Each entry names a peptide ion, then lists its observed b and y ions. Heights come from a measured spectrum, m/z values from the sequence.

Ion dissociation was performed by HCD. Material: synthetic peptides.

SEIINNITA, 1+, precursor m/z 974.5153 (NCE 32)
191.103	3	y2
217.082	69	b2
304.187	2	y3
330.166	100	b3
443.250	21	b4
532.273	1	y5
557.293	12	b5
671.336	28	b6
784.420	17	b7
885.468	1	b8

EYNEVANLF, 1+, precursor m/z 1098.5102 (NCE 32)
293.113	27	b2
407.156	100	b3
536.199	74	b4
635.267	35	b5

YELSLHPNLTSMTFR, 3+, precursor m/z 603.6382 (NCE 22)
277.641	1	y4(2+)
293.113	29	b2
322.187	1	y2
371.681	1	y6(2+)
372.190	1	b6(2+)
406.197	2	b3
423.235	1	y3
477.738	1	b8(2+)
493.229	1	b4
533.771	5	y9(2+)
534.280	3	b9(2+)
554.276	1	y4
584.803	1	b10(2+)
602.301	4	y10(2+)
606.313	1	b5
628.320	1	b11(2+)
641.308	3	y5
658.843	3	y11(2+)
693.840	1	b12(2+)
702.359	22	y12(2+)
742.355	2	y6
743.372	3	b6
744.364	1	b13(2+)
758.901	100	y13(2+)
823.422	18	y14(2+)
855.439	1	y7
954.468	1	b8
1066.535	4	y9

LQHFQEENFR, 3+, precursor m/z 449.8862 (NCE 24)
175.119	41	y1
242.150	14	b2
322.187	22	y2
327.672	33	b5(2+)
379.209	39	b3
392.193	35	b6(2+)
436.230	100	y3
526.277	20	b4
553.754	42	y8(2+)
565.273	72	y4
617.784	51	y9(2+)
654.336	17	b5
694.315	71	y5
783.378	14	b6
822.374	16	y6

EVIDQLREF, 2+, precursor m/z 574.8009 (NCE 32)
166.086	8	y1
229.118	34	b2
342.202	1	b3
451.230	20	y3
460.745	2	y7(2+)
564.314	26	y4
692.373	39	y5
807.400	100	y6
854.473	2	b7
920.484	75	y7
983.516	1	b8
1019.552	3	y8

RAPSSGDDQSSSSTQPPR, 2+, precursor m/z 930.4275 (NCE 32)
175.119	7	y1
228.146	13	b2
369.224	20	y3
671.311	70	b7
786.338	96	b8
816.858	11	y16(2+)
914.396	7	b9
946.459	11	y9
1074.517	100	y10
1189.544	63	y11
1363.572	6	b14
1448.625	8	y14
1491.631	45	b15
1632.710	15	y16
1703.747	11	y17

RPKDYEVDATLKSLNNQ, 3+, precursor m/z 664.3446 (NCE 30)
147.076	100	y1
254.161	14	b2
261.119	28	y2
330.677	3	b5(2+)
375.162	5	y3
382.256	5	b3
395.198	18	b6(2+)
444.732	33	b7(2+)
488.246	7	y4
497.283	15	b4
502.246	45	b8(2+)
537.764	14	b9(2+)
588.288	21	b10(2+)
644.830	12	b11(2+)
660.346	6	b5
703.373	19	y6
708.878	10	b12(2+)
752.394	18	b13(2+)
789.389	37	b6
808.936	11	b14(2+)
816.457	18	y7
865.957	26	b15(2+)
888.457	16	b7
917.505	15	y8
922.979	17	b16(2+)
988.542	8	y9
1003.484	19	b8
1074.521	11	b9
1103.569	15	y10
1175.569	6	b10
1202.638	4	y11
1288.653	12	b11

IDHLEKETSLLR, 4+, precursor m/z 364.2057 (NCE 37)
144.605	1	y2(2+)
175.119	82	y1
201.147	1	y3(2+)
229.118	1	b2
240.134	22	b4(2+)
288.203	100	y2
366.177	62	b3
401.287	47	y3
423.756	4	y7(2+)
479.261	7	b4
488.319	58	y4
544.819	1	y9(2+)
589.367	43	y5
608.304	5	b5
718.409	19	y6
846.504	6	y7
975.547	2	y8

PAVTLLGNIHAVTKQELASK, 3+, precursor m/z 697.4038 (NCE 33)
147.113	9	y1
169.097	100	b2
234.145	15	y2
268.166	38	b3
305.182	14	y3
369.213	16	b4
418.266	11	y4
482.297	10	b5
508.798	7	b10(2+)
537.811	5	y10(2+)
544.317	2	b11(2+)
547.309	7	y5
595.381	2	b6
606.341	22	y11(2+)
675.367	10	y6
719.904	7	y13(2+)
748.415	36	y14(2+)
766.446	2	b8
803.462	9	y7
804.957	36	y15(2+)
861.499	23	y16(2+)
904.510	17	y8
912.023	52	y17(2+)
961.557	36	y18(2+)
997.076	20	y19(2+)
1003.578	16	y9
1074.615	25	y10
1211.674	25	y11
1324.758	2	y12
1495.823	4	y14

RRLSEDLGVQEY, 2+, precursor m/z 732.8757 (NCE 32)
182.081	31	y1
311.124	3	y2
313.210	4	b2
379.201	100	b6(2+)
435.743	6	b7(2+)
439.182	11	y3
464.254	35	b8(2+)
513.788	25	b9(2+)
577.817	52	b10(2+)
642.339	59	b11(2+)
708.356	15	y6
757.395	54	b6
870.479	2	b7
927.501	11	b8
1026.569	10	b9
1154.628	3	b10
1308.643	1	y11

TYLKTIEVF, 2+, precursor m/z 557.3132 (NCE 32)
166.086	100	y1
265.118	31	b2
265.155	20	y2
378.202	8	b3
425.239	4	b7(2+)
506.297	6	b4
607.345	11	b5
720.429	8	b6
736.424	9	y6
849.472	58	b7
948.540	9	b8

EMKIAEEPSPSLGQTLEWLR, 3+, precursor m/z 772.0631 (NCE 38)
175.119	58	y1
261.090	5	b2
288.203	22	y2
389.185	7	b3
474.282	40	y3
502.269	18	b4
573.307	7	b5
603.325	38	y4
650.356	10	y11(2+)
685.337	6	b13(2+)
702.349	8	b6
716.409	36	y5
817.457	53	y6
831.392	15	b7
945.515	23	y7
1002.537	100	y8
1015.477	8	b9
1115.621	23	y9
1202.653	23	y10
1299.706	23	y11

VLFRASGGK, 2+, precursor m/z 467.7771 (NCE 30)
147.113	39	y1
204.134	12	y2
213.160	19	b2
261.156	9	y3
348.188	3	y4
361.701	16	y7(2+)
418.243	48	y8(2+)
419.225	6	y5
516.329	6	b4
575.326	9	y6
674.398	8	b6
722.394	100	y7
731.420	13	b7
788.441	36	b8
835.478	43	y8

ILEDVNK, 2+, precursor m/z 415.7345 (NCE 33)
147.113	18	y1
227.175	20	b2
261.156	63	y2
360.224	34	y3
475.251	30	y4
604.294	100	y5
717.378	89	y6